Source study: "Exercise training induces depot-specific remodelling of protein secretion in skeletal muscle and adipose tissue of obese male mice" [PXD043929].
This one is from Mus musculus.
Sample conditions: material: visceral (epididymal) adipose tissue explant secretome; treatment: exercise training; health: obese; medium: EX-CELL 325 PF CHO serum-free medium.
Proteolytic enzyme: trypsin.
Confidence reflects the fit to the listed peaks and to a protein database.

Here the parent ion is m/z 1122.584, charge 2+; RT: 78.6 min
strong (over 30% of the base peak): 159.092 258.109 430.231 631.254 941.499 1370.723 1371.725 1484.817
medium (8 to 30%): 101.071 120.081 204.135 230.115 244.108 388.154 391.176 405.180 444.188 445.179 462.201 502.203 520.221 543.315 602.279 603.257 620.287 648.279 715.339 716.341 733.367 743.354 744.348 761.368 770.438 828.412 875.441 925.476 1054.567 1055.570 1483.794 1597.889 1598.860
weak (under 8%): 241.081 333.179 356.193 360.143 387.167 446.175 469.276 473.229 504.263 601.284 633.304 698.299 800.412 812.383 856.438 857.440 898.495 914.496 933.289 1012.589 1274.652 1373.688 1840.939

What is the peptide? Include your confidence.
QEFGWIIPMMLQNLLPEGK, probability 0.99

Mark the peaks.
204.135: y2; 333.179: y3; 430.231: y4; 543.315: y5; 770.438: y7; 898.495: y8; 1370.723: y12; 1483.794: y13; 258.109: b2; 405.180: b3; 462.201: b4; 648.279: b5; 761.368: b6; 241.081: b2-NH3; 387.167: b3-H2O; 388.154: b3-NH3; 444.188: b4-H2O; 445.179: b4-NH3; 631.254: b5-NH3; 743.354: b6-H2O; 744.348: b6-NH3; 856.438: b7-H2O; 101.071: a1; 230.115: a2; 620.287: a5; 733.367: a6; 244.108: internal GW; 356.193: internal LQN; 360.143: internal PMM; 391.176: internal FGW; 469.276: internal LQNL; 473.229: internal IPMM; 504.263: internal FGWI; 520.221: internal EFGW; 601.284: internal PMMLQ; 120.081: immonium F; 159.092: immonium W; 857.440: b7-H2O 13C

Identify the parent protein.
Carboxylesterase 1C (Ces1c, P23953), residues 341 to 359.

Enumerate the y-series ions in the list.
y2, y3, y4, y5, y7, y8, y12 and y13.